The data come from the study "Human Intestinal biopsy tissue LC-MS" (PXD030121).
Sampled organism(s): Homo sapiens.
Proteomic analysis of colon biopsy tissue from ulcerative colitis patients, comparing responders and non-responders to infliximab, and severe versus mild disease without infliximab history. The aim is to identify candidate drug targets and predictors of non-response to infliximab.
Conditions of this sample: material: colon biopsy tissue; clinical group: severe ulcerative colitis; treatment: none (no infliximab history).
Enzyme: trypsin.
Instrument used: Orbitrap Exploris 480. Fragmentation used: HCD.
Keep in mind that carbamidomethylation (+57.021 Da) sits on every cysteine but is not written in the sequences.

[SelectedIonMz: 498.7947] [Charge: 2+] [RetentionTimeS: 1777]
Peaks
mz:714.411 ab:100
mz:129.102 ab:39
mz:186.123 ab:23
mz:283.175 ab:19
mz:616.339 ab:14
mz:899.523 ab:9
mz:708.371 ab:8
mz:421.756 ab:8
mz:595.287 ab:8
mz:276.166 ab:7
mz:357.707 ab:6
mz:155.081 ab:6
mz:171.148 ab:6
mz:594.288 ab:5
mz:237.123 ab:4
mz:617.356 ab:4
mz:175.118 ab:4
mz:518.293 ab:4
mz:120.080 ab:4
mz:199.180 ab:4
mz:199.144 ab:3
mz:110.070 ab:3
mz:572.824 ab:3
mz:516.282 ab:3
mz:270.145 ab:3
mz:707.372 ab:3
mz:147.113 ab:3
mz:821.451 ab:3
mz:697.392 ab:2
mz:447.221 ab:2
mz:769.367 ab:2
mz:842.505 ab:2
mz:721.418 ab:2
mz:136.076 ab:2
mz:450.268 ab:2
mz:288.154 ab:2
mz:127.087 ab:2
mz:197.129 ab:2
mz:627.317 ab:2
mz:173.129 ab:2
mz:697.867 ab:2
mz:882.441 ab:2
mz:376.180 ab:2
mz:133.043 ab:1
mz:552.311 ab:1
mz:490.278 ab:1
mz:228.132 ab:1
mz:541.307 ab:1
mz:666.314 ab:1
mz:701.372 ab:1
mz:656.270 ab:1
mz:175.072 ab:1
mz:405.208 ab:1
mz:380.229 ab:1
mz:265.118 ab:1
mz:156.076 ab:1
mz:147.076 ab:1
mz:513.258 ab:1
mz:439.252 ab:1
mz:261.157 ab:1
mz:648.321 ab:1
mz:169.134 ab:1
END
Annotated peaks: 175.12 y1 | 276.17 y2 | 405.21 y3 | 518.29 y4 | 617.36 y5 | 714.41 y6 | 357.71 y6^2+ | 842.51 y7 | 421.76 y7^2+ | 899.52 y8 | 450.27 y8^2+ | 155.08 b2 | 283.18 b3 | 380.23 b4 | 721.42 b7 | 697.39 y6-NH3 | 127.09 a2 | 490.28 precursor-NH3^2+ | 169.13 PV-CO internal | 186.12 GK internal | 197.13 PV internal | 439.25 PVLE internal
Suggested sequence: PGKPVLETR
Probability: 0.99
Runners-up: none found
PTMs: none | Formula: C44H77N13O13 | Calculated monoisotopic mass: 995.5764 Da | Matched intensity: 58% | From protein: NFU1 iron-sulfur cluster scaffold homolog, mitochondrial (NFU1, Q9UMS0) | Organism: Homo sapiens | Cleavage: one end was not made by the enzyme